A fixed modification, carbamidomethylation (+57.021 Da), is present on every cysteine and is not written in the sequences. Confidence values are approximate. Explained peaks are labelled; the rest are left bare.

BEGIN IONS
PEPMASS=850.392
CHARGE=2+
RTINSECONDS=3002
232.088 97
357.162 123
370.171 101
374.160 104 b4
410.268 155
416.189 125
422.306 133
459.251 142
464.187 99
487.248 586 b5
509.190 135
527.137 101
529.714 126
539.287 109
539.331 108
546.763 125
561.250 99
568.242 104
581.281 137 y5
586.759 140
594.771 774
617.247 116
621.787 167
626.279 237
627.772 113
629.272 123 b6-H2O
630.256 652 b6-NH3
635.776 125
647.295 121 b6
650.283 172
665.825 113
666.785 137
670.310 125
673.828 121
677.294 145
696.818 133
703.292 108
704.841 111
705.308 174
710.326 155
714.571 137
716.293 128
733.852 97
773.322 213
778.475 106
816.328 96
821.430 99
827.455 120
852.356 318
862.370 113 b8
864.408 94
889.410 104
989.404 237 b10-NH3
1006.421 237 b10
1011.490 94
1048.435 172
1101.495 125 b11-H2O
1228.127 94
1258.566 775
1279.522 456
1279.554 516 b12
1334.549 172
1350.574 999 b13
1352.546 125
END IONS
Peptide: ATSNICTNSGLCALAF
Confidence: 0.99
Modified residues: only the fixed ones
Elemental formula: C70H114N20O25S2
Monoisotopic mass: 1698.7705 Da
Bond coverage: 8 of 15
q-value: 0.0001
Protein match: Probable glycine dehydrogenase (decarboxylating) subunit 1 (gcvPA, B8H4V4)
Taxon: Caulobacter vibrioides
Precursor neutral mass: 1698.769 Da
Specificity: one end was not made by the enzyme
Order taken from the database: A1-N4, T7-N8, S9-G10, L14-F16

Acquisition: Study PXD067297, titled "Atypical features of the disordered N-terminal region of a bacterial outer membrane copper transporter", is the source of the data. Organism of origin: Caulobacter vibrioides NA1000. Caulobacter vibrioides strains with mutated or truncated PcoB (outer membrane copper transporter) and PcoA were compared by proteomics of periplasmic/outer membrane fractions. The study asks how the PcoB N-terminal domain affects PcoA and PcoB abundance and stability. Sample conditions: strain: NA1000; medium: PYE. Digestion enzyme: trypsin. The mass spectrometer was timsTOF Pro.